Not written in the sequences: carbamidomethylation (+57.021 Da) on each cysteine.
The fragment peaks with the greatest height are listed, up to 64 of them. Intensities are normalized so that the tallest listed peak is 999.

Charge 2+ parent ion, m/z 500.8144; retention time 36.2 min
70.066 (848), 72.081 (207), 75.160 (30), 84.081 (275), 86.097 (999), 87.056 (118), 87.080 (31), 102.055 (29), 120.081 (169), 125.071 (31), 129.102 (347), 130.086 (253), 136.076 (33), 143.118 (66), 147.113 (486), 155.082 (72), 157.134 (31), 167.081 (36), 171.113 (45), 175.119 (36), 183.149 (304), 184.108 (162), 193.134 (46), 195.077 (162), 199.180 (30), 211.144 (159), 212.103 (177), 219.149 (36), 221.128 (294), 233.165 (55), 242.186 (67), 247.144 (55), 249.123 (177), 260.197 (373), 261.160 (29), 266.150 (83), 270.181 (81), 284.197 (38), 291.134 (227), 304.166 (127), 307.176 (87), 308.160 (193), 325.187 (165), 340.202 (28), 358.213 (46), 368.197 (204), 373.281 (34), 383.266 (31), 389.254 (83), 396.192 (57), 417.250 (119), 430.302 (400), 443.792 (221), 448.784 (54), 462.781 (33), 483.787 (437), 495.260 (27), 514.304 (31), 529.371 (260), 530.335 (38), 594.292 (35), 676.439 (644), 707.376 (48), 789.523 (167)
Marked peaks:
- 86.097: immonium L/I
- 70.066: immonium P
- 676.439: y6
- 147.113: y1
- 430.302: y4
- 260.197: y2
- 129.102: y1-H2O
- 183.149: PL-CO internal
- 84.081: immonium K-NH3
- 529.371: y5
- 130.086: y1-NH3
- 443.792: y8++
- 72.081: immonium V
- 308.160: b3-NH3
- 212.103: b2
- 120.081: immonium F
- 789.523: y7
- 325.187: b3
- 184.108: a2
- 195.077: b2-NH3
- 211.144: PL internal
- 304.166: FVG internal
- 417.250: LFVG internal
- 87.056: a1
- 307.176: b3-H2O
- 270.181: VGI internal
- 242.186: y2-H2O
- 143.118: GI-CO internal
- 247.144: FV internal
- 233.165: LF-CO internal
- 358.213: PLF internal
- 171.113: GI internal
- 284.197: GIL internal
- 219.149: FV-CO internal
- 373.281: y3
- 383.266: VGIL internal
- 514.304: PLFVG internal
- 261.160: LF internal
Likeliest peptide: NPLFVGILK
Confidence: secure
Alternatives: -
Modifications: none
Chemical formula: C49H81N11O11
Calculated monoisotopic mass: 999.6117 Da
Error: +2.5 ppm
Cleavages seen: 8 of 8
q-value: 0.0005
From protein: Hypoxanthine phosphoribosyltransferase (hpt, B5Y900)
Protein positions: 38-46
Measured neutral mass: 999.614 Da
Residues the ladder does not order: none

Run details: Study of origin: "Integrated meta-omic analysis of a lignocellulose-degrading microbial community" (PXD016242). Conditions of this sample: organism: SEM1b microbial consortium (Ruminiclostridium thermocellum, Coprothermobacter proteolyticus, Methanothermobacter thermautotrophicus and others); material: cells from culture; medium: spruce cellulose medium; time: 13 h. Proteins were subjected to digestion with trypsin. These are HCD spectra acquired on Q Exactive.